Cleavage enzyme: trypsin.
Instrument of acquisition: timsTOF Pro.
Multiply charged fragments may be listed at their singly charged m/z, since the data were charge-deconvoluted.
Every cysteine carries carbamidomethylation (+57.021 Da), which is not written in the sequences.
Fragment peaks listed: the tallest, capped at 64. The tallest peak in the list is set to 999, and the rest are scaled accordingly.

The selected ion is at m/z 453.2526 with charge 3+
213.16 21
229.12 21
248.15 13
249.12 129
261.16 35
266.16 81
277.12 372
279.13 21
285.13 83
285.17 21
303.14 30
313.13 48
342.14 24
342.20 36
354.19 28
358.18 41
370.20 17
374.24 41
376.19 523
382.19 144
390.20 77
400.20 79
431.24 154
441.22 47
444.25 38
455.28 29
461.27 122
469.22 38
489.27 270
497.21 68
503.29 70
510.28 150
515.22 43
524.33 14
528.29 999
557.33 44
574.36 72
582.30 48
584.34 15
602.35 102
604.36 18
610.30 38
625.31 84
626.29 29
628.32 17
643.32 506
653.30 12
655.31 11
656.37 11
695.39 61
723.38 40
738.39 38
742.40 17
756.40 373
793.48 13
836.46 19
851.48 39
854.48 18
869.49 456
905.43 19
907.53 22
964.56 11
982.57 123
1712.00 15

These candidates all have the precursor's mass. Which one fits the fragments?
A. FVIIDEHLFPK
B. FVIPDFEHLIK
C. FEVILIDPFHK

C
b and y ions with a match: 0 for A, 0 for B and 10 for C.

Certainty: 99%
Labelled peaks: 431.24 [y3+], 528.29 [y4+], 643.32 [y5+], 756.40 [y6+], 869.49 [y7+], 982.57 [y8+], 277.12 [b2+], 376.19 [b3+], 489.27 [b4+], 602.35 [b5+], 266.16 [y2-H2O+], 510.28 [y4-H2O+], 625.31 [y5-H2O+], 626.29 [y5-NH3+], 738.39 [y6-H2O+], 851.48 [y7-H2O+], 964.56 [y8-H2O+], 358.18 [b3-H2O+], 584.34 [b5-H2O+], 249.12 [a2+], 461.27 [a4+], 574.36 [a5+], 229.12 [int(EV)], 285.13 [int(FH)], 342.20 [int(EVI)], 382.19 [int(PFH)], 455.28 [int(EVIL)], 497.21 [int(DPFH)]